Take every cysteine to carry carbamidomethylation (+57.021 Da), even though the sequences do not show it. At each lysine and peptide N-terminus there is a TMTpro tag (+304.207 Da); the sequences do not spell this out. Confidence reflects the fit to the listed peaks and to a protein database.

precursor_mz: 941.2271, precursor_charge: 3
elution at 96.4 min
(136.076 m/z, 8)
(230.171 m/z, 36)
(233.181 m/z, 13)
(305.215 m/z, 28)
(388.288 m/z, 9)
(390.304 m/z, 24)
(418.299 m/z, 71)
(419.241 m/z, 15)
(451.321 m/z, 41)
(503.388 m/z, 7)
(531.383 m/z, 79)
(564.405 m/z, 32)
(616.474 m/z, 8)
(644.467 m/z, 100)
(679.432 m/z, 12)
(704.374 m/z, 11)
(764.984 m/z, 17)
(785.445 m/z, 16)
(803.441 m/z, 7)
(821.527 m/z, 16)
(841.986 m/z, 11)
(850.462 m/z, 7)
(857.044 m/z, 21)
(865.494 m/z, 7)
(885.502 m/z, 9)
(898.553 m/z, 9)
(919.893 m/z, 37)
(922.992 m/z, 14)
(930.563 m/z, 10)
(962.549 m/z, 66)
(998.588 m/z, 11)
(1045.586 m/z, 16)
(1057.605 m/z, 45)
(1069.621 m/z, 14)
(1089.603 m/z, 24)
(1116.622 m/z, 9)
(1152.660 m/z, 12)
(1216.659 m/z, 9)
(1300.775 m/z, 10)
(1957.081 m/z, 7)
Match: IILPPEKELAM(ox)PGEDLK
How sure: 0.99
Modifications: oxidation on M11 | Elemental formula: C110[13C]21H220N22[15N]6O36S | Calculated monoisotopic mass: 2820.6492 Da | Precursor mass error: +3.6 ppm | Intensity explained: 77% | Bond coverage: 11 of 16 | From protein: Elongation factor Tu, mitochondrial (TUFM, P49411) | Location: 392-408 | Measured neutral mass: 2820.659 Da
Peaks accounted for:
- y1, 451.32
- y2, 564.41
- y3, 679.43
- y5, 865.49
- y6, 962.55
- y14++, 1089.60
- b1, 418.30
- b2, 531.38
- b3, 644.47
- b8++, 764.98
- b9++, 821.53
- b10++, 857.04
- b11++, 930.56
- y7-CH4SO, 1045.59
- y8-CH4SO, 1116.62
- y14-CH4SO++, 1057.61
- b13-H2O++, 998.59
- a1, 390.30
- a2, 503.39
- a3, 616.47
- parent-CH4SO+++, 919.89
- internal PPEKE, 885.50
- cleaved tag, 305.22

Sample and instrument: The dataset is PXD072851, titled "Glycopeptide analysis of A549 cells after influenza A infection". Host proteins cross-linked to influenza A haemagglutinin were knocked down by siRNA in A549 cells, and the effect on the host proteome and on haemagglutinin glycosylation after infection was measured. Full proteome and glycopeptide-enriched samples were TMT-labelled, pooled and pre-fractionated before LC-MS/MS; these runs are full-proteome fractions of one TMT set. Recorded for this sample: organism: Homo sapiens; influenza A virus; strain: A549; material: cells; fraction: F13. The digestion used trypsin. Ions fragmented via HCD.